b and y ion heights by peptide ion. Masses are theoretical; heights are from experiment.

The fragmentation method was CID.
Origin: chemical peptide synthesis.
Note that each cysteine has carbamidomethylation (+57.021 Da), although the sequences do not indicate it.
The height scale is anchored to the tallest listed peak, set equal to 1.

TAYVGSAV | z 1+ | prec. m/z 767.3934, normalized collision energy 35
• m/z:276.155 intensity:0.01 label:y3
• m/z:333.177 intensity:0.02 label:y4
• m/z:336.155 intensity:0.13 label:b3
• m/z:432.245 intensity:0.35 label:y5
• m/z:435.224 intensity:0.20 label:b4
• m/z:492.245 intensity:0.10 label:b5
• m/z:579.277 intensity:0.25 label:b6
• m/z:595.309 intensity:0.36 label:y6
• m/z:650.314 intensity:1.00 label:b7
• m/z:666.346 intensity:0.01 label:y7

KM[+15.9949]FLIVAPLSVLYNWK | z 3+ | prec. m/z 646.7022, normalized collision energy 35
• m/z:212.107 intensity:0.01 label:b3²⁺
• m/z:224.121 intensity:0.01 label:y3²⁺
• m/z:268.649 intensity:0.01 label:b4²⁺
• m/z:276.138 intensity:0.01 label:b2
• m/z:305.653 intensity:0.01 label:y4²⁺
• m/z:325.191 intensity:0.01 label:b5²⁺
• m/z:333.192 intensity:0.05 label:y2
• m/z:362.195 intensity:0.01 label:y5²⁺
• m/z:374.725 intensity:0.03 label:b6²⁺
• m/z:410.243 intensity:0.14 label:b7²⁺
• m/z:411.729 intensity:0.03 label:y6²⁺
• m/z:423.206 intensity:0.01 label:b3
• m/z:447.235 intensity:0.32 label:y3
• m/z:455.245 intensity:0.03 label:y7²⁺
• m/z:511.787 intensity:0.02 label:y8²⁺
• m/z:515.312 intensity:0.09 label:b9²⁺
• m/z:536.290 intensity:0.05 label:b4
• m/z:560.313 intensity:0.66 label:y9²⁺
• m/z:595.832 intensity:0.10 label:y10²⁺
• m/z:608.362 intensity:0.59 label:b11²⁺
• m/z:610.298 intensity:1.00 label:y4
• m/z:649.374 intensity:0.07 label:b5
• m/z:664.904 intensity:0.38 label:b12²⁺
• m/z:701.908 intensity:0.01 label:y12²⁺
• m/z:723.382 intensity:0.71 label:y5
• m/z:746.436 intensity:0.47 label:b13²⁺
• m/z:748.443 intensity:0.24 label:b6
• m/z:758.450 intensity:0.01 label:y13²⁺
• m/z:803.457 intensity:0.17 label:b14²⁺
• m/z:819.480 intensity:0.58 label:b7
• m/z:822.451 intensity:0.20 label:y6
• m/z:831.984 intensity:0.01 label:y14²⁺
• m/z:896.497 intensity:0.20 label:b15²⁺
• m/z:905.502 intensity:0.04 label:y15²⁺
• m/z:909.483 intensity:0.24 label:y7
• m/z:916.532 intensity:0.05 label:b8
• m/z:1022.567 intensity:0.03 label:y8
• m/z:1029.617 intensity:0.04 label:b9
• m/z:1116.649 intensity:0.02 label:b10
• m/z:1119.620 intensity:0.13 label:y9
• m/z:1190.657 intensity:0.02 label:y10
• m/z:1215.717 intensity:0.03 label:b11
• m/z:1289.725 intensity:0.01 label:y11
• m/z:1328.801 intensity:0.01 label:b12
• m/z:1402.809 intensity:0.01 label:y12
• m/z:1491.864 intensity:0.01 label:b13
• m/z:1662.962 intensity:0.01 label:y14

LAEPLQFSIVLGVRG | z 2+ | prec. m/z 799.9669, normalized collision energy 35
• m/z:232.140 intensity:0.03 label:y2
• m/z:314.171 intensity:0.04 label:b3
• m/z:331.209 intensity:0.02 label:y3
• m/z:357.237 intensity:0.01 label:y7²⁺
• m/z:388.230 intensity:0.25 label:y4
• m/z:400.753 intensity:0.01 label:y8²⁺
• m/z:411.224 intensity:0.01 label:b4
• m/z:474.287 intensity:0.01 label:y9²⁺
• m/z:501.314 intensity:0.22 label:y5
• m/z:524.308 intensity:0.04 label:b5
• m/z:538.317 intensity:0.02 label:y10²⁺
• m/z:600.383 intensity:0.21 label:y6
• m/z:643.385 intensity:1.00 label:y12²⁺
• m/z:652.366 intensity:0.12 label:b6
• m/z:707.906 intensity:0.26 label:y13²⁺
• m/z:713.467 intensity:0.09 label:y7
• m/z:743.425 intensity:0.04 label:y14²⁺
• m/z:762.451 intensity:0.15 label:b14²⁺
• m/z:886.467 intensity:0.03 label:b8
• m/z:947.567 intensity:0.26 label:y9
• m/z:999.551 intensity:0.07 label:b9
• m/z:1075.626 intensity:0.12 label:y10
• m/z:1098.619 intensity:0.10 label:b10
• m/z:1188.710 intensity:0.02 label:y11
• m/z:1211.703 intensity:0.12 label:b11
• m/z:1268.725 intensity:0.02 label:b12
• m/z:1285.763 intensity:0.33 label:y12
• m/z:1367.793 intensity:0.07 label:b13
• m/z:1414.805 intensity:0.01 label:y13
• m/z:1485.842 intensity:0.01 label:y14

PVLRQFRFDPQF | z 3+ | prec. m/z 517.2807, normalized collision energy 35
• m/z:166.086 intensity:0.09 label:y1
• m/z:197.128 intensity:0.01 label:b2
• m/z:294.145 intensity:0.01 label:y2
• m/z:310.213 intensity:0.01 label:b3
• m/z:371.224 intensity:0.01 label:b6²⁺
• m/z:391.198 intensity:0.08 label:y3
• m/z:449.275 intensity:0.01 label:b7²⁺
• m/z:466.314 intensity:0.01 label:b4
• m/z:478.735 intensity:0.01 label:y7²⁺
• m/z:506.225 intensity:0.02 label:y4
• m/z:522.809 intensity:0.01 label:b8²⁺
• m/z:580.322 intensity:0.39 label:b9²⁺
• m/z:620.815 intensity:0.01 label:y9²⁺
• m/z:628.849 intensity:0.07 label:b10²⁺
• m/z:653.293 intensity:0.01 label:y5
• m/z:677.357 intensity:0.03 label:y10²⁺
• m/z:692.878 intensity:1.00 label:b11²⁺
• m/z:726.891 intensity:0.01 label:y11²⁺
• m/z:741.441 intensity:0.01 label:b6
• m/z:809.394 intensity:0.01 label:y6
• m/z:1084.521 intensity:0.01 label:y8
• m/z:1159.637 intensity:0.01 label:b9

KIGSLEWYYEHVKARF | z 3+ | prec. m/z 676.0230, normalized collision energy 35
• m/z:197.116 intensity:0.01 label:y3²⁺
• m/z:242.186 intensity:0.01 label:b2
• m/z:250.166 intensity:0.01 label:b5²⁺
• m/z:261.163 intensity:0.01 label:y4²⁺
• m/z:299.208 intensity:0.01 label:b3
• m/z:310.698 intensity:0.01 label:y5²⁺
• m/z:322.187 intensity:0.01 label:y2
• m/z:379.227 intensity:0.08 label:y6²⁺
• m/z:386.240 intensity:0.01 label:b4
• m/z:393.224 intensity:0.05 label:y3
• m/z:407.727 intensity:0.01 label:b7²⁺
• m/z:443.748 intensity:0.01 label:y7²⁺
• m/z:489.258 intensity:0.01 label:b8²⁺
• m/z:499.324 intensity:0.01 label:b5
• m/z:521.319 intensity:0.15 label:y4
• m/z:525.280 intensity:0.03 label:y8²⁺
• m/z:570.790 intensity:0.01 label:b9²⁺
• m/z:606.812 intensity:0.02 label:y9²⁺
• m/z:620.388 intensity:0.12 label:y5
• m/z:628.366 intensity:0.03 label:b6
• m/z:635.311 intensity:0.01 label:b10²⁺
• m/z:699.851 intensity:0.14 label:y10²⁺
• m/z:703.841 intensity:0.11 label:b11²⁺
• m/z:753.375 intensity:0.07 label:b12²⁺
• m/z:757.447 intensity:0.08 label:y6
• m/z:764.373 intensity:0.10 label:y11²⁺
• m/z:814.446 intensity:0.03 label:b7
• m/z:817.422 intensity:0.02 label:b13²⁺
• m/z:820.915 intensity:0.10 label:y12²⁺
• m/z:852.941 intensity:0.01 label:b14²⁺
• m/z:864.431 intensity:0.07 label:y13²⁺
• m/z:886.489 intensity:0.05 label:y7
• m/z:892.941 intensity:1.00 label:y14²⁺
• m/z:930.991 intensity:0.01 label:b15²⁺
• m/z:949.483 intensity:0.76 label:y15²⁺
• m/z:977.509 intensity:0.03 label:b8
• m/z:1049.553 intensity:0.05 label:y8
• m/z:1140.572 intensity:0.01 label:b9
• m/z:1212.616 intensity:0.03 label:y9
• m/z:1269.615 intensity:0.04 label:b10
• m/z:1398.695 intensity:0.01 label:y10
• m/z:1406.674 intensity:0.01 label:b11
• m/z:1505.742 intensity:0.01 label:b12
• m/z:1527.738 intensity:0.01 label:y11
• m/z:1727.854 intensity:0.01 label:y13

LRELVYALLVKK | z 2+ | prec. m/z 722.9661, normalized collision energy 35
• m/z:270.192 intensity:0.04 label:b2
• m/z:275.208 intensity:0.09 label:y2
• m/z:336.244 intensity:0.01 label:y6²⁺
• m/z:374.276 intensity:0.06 label:y3
• m/z:399.235 intensity:0.04 label:b3
• m/z:423.248 intensity:0.06 label:b7²⁺
• m/z:467.310 intensity:0.04 label:y8²⁺
• m/z:479.790 intensity:0.16 label:b8²⁺
• m/z:487.360 intensity:0.11 label:y4
• m/z:512.319 intensity:0.05 label:b4
• m/z:523.852 intensity:0.02 label:y9²⁺
• m/z:536.332 intensity:0.08 label:b9²⁺
• m/z:588.374 intensity:0.10 label:y10²⁺
• m/z:600.444 intensity:0.07 label:y5
• m/z:611.388 intensity:0.13 label:b5
• m/z:649.913 intensity:0.10 label:b11²⁺
• m/z:666.424 intensity:0.13 label:y11²⁺
• m/z:671.481 intensity:0.15 label:y6
• m/z:774.451 intensity:0.07 label:b6
• m/z:834.545 intensity:0.09 label:y7
• m/z:845.488 intensity:0.21 label:b7
• m/z:933.613 intensity:0.04 label:y8
• m/z:958.572 intensity:0.46 label:b8
• m/z:1046.697 intensity:0.03 label:y9
• m/z:1071.656 intensity:0.66 label:b9
• m/z:1170.724 intensity:1.00 label:b10
• m/z:1175.740 intensity:0.06 label:y10
• m/z:1298.819 intensity:0.35 label:b11

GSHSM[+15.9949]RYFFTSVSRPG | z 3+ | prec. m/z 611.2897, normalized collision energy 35
• m/z:173.092 intensity:0.02 label:y2
• m/z:185.079 intensity:0.01 label:b4²⁺
• m/z:258.150 intensity:0.01 label:y5²⁺
• m/z:282.120 intensity:0.05 label:b3
• m/z:301.666 intensity:0.03 label:y6²⁺
• m/z:329.193 intensity:0.08 label:y3
• m/z:336.648 intensity:0.05 label:b6²⁺
• m/z:352.190 intensity:0.03 label:y7²⁺
• m/z:369.152 intensity:0.05 label:b4
• m/z:416.225 intensity:0.48 label:y4
• m/z:418.179 intensity:0.11 label:b7²⁺
• m/z:425.725 intensity:0.02 label:y8²⁺
• m/z:491.714 intensity:0.46 label:b8²⁺
• m/z:499.259 intensity:0.02 label:y9²⁺
• m/z:515.294 intensity:0.43 label:y5
• m/z:516.187 intensity:0.14 label:b5
• m/z:565.248 intensity:0.70 label:b9²⁺
• m/z:580.790 intensity:0.05 label:y10²⁺
• m/z:602.326 intensity:1.00 label:y6
• m/z:615.772 intensity:0.03 label:b10²⁺
• m/z:658.841 intensity:0.06 label:y11²⁺
• m/z:659.288 intensity:0.39 label:b11²⁺
• m/z:672.288 intensity:0.02 label:b6
• m/z:703.373 intensity:0.79 label:y7
• m/z:708.822 intensity:0.20 label:b12²⁺
• m/z:732.359 intensity:0.20 label:y12²⁺
• m/z:752.338 intensity:0.16 label:b13²⁺
• m/z:775.875 intensity:0.93 label:y13²⁺
• m/z:830.388 intensity:0.38 label:b14²⁺
• m/z:835.352 intensity:0.06 label:b7
• m/z:844.404 intensity:0.10 label:y14²⁺
• m/z:850.442 intensity:0.39 label:y8
• m/z:887.920 intensity:0.01 label:y15²⁺
• m/z:982.420 intensity:0.10 label:b8
• m/z:997.510 intensity:0.07 label:y9
• m/z:1129.488 intensity:0.07 label:b9
• m/z:1160.573 intensity:0.01 label:y10
• m/z:1416.636 intensity:0.01 label:b12

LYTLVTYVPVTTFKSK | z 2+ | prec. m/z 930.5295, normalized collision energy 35
• m/z:277.155 intensity:0.01 label:b2
• m/z:362.240 intensity:0.02 label:y3
• m/z:378.202 intensity:0.07 label:b3
• m/z:454.266 intensity:0.01 label:y8²⁺
• m/z:491.286 intensity:0.04 label:b4
• m/z:503.800 intensity:0.01 label:y9²⁺
• m/z:509.308 intensity:0.02 label:y4
• m/z:585.332 intensity:0.01 label:y10²⁺
• m/z:590.355 intensity:0.06 label:b5
• m/z:610.356 intensity:0.04 label:y5
• m/z:635.856 intensity:0.03 label:y11²⁺
• m/z:685.390 intensity:0.03 label:y12²⁺
• m/z:691.403 intensity:0.06 label:b6
• m/z:711.404 intensity:0.09 label:y6
• m/z:741.932 intensity:0.07 label:y13²⁺
• m/z:792.456 intensity:0.15 label:y14²⁺
• m/z:810.472 intensity:0.02 label:y7
• m/z:854.466 intensity:0.07 label:b7
• m/z:857.477 intensity:0.04 label:b15²⁺
• m/z:873.987 intensity:0.05 label:y15²⁺
• m/z:907.525 intensity:1.00 label:y8
• m/z:953.534 intensity:0.06 label:b8
• m/z:1006.593 intensity:0.50 label:y9
• m/z:1050.587 intensity:0.01 label:b9
• m/z:1149.655 intensity:0.01 label:b10
• m/z:1169.656 intensity:0.43 label:y10
• m/z:1250.703 intensity:0.01 label:b11
• m/z:1270.704 intensity:0.95 label:y11
• m/z:1351.751 intensity:0.02 label:b12
• m/z:1369.773 intensity:0.25 label:y12
• m/z:1482.857 intensity:0.03 label:y13
• m/z:1498.819 intensity:0.01 label:b13
• m/z:1583.904 intensity:0.02 label:y14
• m/z:1626.914 intensity:0.01 label:b14
• m/z:1713.946 intensity:0.08 label:b15

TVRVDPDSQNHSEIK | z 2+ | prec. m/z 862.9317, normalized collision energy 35
• m/z:260.197 intensity:0.01 label:y2
• m/z:357.224 intensity:0.03 label:b3
• m/z:389.239 intensity:0.01 label:y3
• m/z:428.220 intensity:0.01 label:y7²⁺
• m/z:456.293 intensity:0.02 label:b4
• m/z:471.736 intensity:0.01 label:y8²⁺
• m/z:476.271 intensity:0.05 label:y4
• m/z:529.249 intensity:0.01 label:y9²⁺
• m/z:571.320 intensity:1.00 label:b5
• m/z:613.330 intensity:0.03 label:y5
• m/z:625.300 intensity:0.03 label:b11²⁺
• m/z:635.289 intensity:0.01 label:y11²⁺
• m/z:668.816 intensity:0.03 label:b12²⁺
• m/z:684.823 intensity:0.01 label:y12²⁺
• m/z:727.373 intensity:0.03 label:y6
• m/z:733.337 intensity:0.39 label:b13²⁺
• m/z:762.874 intensity:0.02 label:y13²⁺
• m/z:783.400 intensity:0.35 label:b7
• m/z:789.879 intensity:0.38 label:b14²⁺
• m/z:812.408 intensity:0.01 label:y14²⁺
• m/z:855.432 intensity:0.28 label:y7
• m/z:870.432 intensity:0.01 label:b8
• m/z:942.464 intensity:0.27 label:y8
• m/z:998.490 intensity:0.03 label:b9
• m/z:1057.491 intensity:0.01 label:y9
• m/z:1112.533 intensity:0.05 label:b10
• m/z:1154.544 intensity:0.72 label:y10
• m/z:1249.592 intensity:0.05 label:b11
• m/z:1269.571 intensity:0.01 label:y11
• m/z:1336.624 intensity:0.02 label:b12
• m/z:1368.639 intensity:0.01 label:y12
• m/z:1465.667 intensity:0.02 label:b13
• m/z:1578.751 intensity:0.01 label:b14